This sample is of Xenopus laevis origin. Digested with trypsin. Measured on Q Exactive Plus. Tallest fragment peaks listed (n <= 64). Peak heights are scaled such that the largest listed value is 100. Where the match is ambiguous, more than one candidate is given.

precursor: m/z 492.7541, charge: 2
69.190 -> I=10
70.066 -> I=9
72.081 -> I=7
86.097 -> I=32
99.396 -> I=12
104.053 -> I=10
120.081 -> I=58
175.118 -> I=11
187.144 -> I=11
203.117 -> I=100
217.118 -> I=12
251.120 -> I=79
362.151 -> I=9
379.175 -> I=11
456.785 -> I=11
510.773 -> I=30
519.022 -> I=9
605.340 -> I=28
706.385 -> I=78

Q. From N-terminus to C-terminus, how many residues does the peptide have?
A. 8 residues.

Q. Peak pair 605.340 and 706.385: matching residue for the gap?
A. Subtraction gives 101.045, which matches the residue mass of threonine (T) (101.048).

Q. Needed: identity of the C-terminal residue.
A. Arginine (R)

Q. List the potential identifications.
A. FMTILCTR
Confidence: 98%

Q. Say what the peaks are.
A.
* 86.10 = imm. L/I
* 104.05 = imm. M
* 120.08 = imm. F
* 175.12 = y1
* 251.12 = a2
* 362.15 = b3-H2O
* 379.18 = y3
* 605.34 = y5
* 706.39 = y6